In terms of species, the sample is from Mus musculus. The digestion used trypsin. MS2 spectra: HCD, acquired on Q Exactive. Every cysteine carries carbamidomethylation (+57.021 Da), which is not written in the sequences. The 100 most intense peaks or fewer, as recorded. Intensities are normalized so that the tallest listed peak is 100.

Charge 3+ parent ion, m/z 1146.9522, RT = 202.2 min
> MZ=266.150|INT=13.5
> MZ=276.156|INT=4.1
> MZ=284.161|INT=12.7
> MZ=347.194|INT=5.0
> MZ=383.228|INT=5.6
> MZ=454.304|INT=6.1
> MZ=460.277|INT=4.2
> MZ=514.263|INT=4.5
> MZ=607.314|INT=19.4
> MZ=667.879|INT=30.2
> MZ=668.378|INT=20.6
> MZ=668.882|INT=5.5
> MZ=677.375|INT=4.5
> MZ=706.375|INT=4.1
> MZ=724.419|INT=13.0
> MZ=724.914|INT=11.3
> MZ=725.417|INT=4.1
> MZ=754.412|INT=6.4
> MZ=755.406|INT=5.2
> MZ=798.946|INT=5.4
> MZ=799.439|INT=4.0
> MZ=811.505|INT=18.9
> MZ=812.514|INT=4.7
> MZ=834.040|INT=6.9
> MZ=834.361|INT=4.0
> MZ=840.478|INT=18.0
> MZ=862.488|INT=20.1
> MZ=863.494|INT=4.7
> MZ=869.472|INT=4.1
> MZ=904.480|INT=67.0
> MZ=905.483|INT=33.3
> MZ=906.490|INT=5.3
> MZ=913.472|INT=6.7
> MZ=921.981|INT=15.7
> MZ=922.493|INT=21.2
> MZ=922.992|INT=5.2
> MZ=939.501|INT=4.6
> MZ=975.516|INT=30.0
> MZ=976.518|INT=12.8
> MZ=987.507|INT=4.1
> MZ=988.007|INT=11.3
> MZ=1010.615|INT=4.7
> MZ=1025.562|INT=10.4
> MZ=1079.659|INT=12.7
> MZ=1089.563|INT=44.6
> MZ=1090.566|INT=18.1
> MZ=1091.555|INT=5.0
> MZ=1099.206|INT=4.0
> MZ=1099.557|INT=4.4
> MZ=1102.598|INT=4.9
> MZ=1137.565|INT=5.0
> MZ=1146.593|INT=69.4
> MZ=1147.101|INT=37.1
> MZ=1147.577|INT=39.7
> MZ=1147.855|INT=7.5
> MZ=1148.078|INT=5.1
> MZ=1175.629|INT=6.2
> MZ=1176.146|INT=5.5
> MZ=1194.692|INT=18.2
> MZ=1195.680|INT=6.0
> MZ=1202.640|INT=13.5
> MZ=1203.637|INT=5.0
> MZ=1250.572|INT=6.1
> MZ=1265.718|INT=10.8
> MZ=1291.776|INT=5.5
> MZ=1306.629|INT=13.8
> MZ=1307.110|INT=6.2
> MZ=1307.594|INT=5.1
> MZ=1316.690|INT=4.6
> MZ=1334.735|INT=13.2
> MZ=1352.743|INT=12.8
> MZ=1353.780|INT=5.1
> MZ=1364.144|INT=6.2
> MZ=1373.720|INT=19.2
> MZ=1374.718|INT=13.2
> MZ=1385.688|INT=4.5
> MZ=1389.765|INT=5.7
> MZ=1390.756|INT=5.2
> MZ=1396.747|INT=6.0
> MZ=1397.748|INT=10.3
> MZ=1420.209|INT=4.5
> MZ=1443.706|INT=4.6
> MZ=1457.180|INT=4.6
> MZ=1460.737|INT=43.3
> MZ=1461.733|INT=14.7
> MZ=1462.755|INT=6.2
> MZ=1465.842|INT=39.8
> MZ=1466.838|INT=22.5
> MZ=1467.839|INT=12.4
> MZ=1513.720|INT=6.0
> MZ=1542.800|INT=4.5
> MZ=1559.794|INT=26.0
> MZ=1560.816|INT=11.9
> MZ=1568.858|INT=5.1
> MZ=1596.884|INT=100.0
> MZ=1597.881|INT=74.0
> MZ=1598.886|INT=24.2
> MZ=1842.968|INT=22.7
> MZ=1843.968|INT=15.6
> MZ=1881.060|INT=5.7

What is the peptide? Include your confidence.
VIGVENLRVVDASIMPSVVSGNLNAPTVM[Oxidation]IAEK
Conf.: secure

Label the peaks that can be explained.
m/z 266.15: PSV-H2O internal
m/z 276.16: y(2)
m/z 284.16: PSV internal
m/z 347.19: y(3)
m/z 383.23: PSVV internal
m/z 460.28: y(4)
m/z 607.31: y(5)
m/z 667.88: b(13)-H2O(2+)
m/z 668.38: b(13)-H2O(2+) isotope
m/z 668.88: b(13)-H2O(2+) 2nd isotope
m/z 706.38: y(6)
m/z 724.42: b(14)-H2O(2+)
m/z 798.95: b(15)(2+)
m/z 840.48: y(8)-CH4SO
m/z 904.48: y(8)
m/z 905.48: y(8) isotope
m/z 906.49: y(8) 2nd isotope
m/z 913.47: y(18)-NH3(2+)
m/z 921.98: y(18)(2+)
m/z 975.52: y(9)
m/z 976.52: y(9) isotope
m/z 987.51: y(19)(2+)
m/z 1025.56: y(10)-CH4SO
m/z 1079.66: b(10)
m/z 1089.56: y(10)
m/z 1090.57: y(10) isotope
m/z 1175.63: b(23)(2+)
m/z 1194.69: b(11)
m/z 1202.64: y(11)
m/z 1203.64: y(11) isotope
m/z 1265.72: b(12)
m/z 1316.69: y(12)
m/z 1334.74: b(13)-H2O
m/z 1352.74: b(13)
m/z 1373.72: y(13)
m/z 1374.72: y(13) isotope
m/z 1396.75: y(14)-CH4SO
m/z 1397.75: y(14)-CH4SO isotope
m/z 1443.71: y(14)-NH3
m/z 1460.74: y(14)
m/z 1461.73: y(14) isotope
m/z 1462.76: y(28)-NH3(2+)
m/z 1465.84: b(14)
m/z 1466.84: b(14) isotope
m/z 1467.84: b(14) 2nd isotope
m/z 1542.80: y(15)-NH3
m/z 1559.79: y(15)
m/z 1596.88: b(15)
m/z 1597.88: b(15) isotope
m/z 1598.89: b(15) 2nd isotope
m/z 1842.97: y(18)
m/z 1843.97: y(18) isotope

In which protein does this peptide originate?
Choline dehydrogenase, mitochondrial (Chdh, Q8BJ64), residues 536 to 568.

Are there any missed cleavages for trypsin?
1, on the C-terminal side of R8.